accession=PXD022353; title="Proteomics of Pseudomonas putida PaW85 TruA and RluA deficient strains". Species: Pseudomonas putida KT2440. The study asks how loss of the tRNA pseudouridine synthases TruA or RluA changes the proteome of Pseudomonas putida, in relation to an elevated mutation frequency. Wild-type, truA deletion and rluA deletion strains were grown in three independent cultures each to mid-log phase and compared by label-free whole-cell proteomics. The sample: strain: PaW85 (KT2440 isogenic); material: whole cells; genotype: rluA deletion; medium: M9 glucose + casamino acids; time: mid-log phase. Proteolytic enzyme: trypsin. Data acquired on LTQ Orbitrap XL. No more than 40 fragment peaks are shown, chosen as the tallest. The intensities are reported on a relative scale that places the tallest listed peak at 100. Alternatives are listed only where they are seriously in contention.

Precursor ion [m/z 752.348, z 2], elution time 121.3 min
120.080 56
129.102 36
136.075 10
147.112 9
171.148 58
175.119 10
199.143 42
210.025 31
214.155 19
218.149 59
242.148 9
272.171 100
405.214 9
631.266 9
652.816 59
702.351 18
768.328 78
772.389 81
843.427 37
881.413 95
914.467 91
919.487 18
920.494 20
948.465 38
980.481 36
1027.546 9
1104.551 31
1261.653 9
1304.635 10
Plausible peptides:
1. SGFTMVLHDDEPR [99%]
PTMs: none
Chemical formula: C64H98N18O22S
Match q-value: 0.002
Species: Pseudomonas putida
Measured neutral mass: 1502.681 Da
Peak labels:
120.080 56 imm. F
129.102 36 ?
136.075 10 ?
147.112 9 ?
171.148 58 ?
175.119 10 y1
199.143 42 ?
210.025 31 ?
214.155 19 ?
218.149 59 ?
242.148 9 ?
272.171 100 y2
405.214 9 ?
631.266 9 y5
652.816 59 ?
702.351 18 ?
768.328 78 y6
772.389 81 ?
843.427 37 ?
881.413 95 y7
914.467 91 ?
919.487 18 ?
920.494 20 ?
948.465 38 ?
980.481 36 y8
1027.546 9 ?
1104.551 31 ?
1261.653 9 ?
1304.635 10 ?
Another precursor seems to contribute: QLYAIAAPDASVQR, charge 2, m/z 751.90; its peaks: b2 242.148, b3 405.214, y8 843.427, y9 914.467, y12 1261.653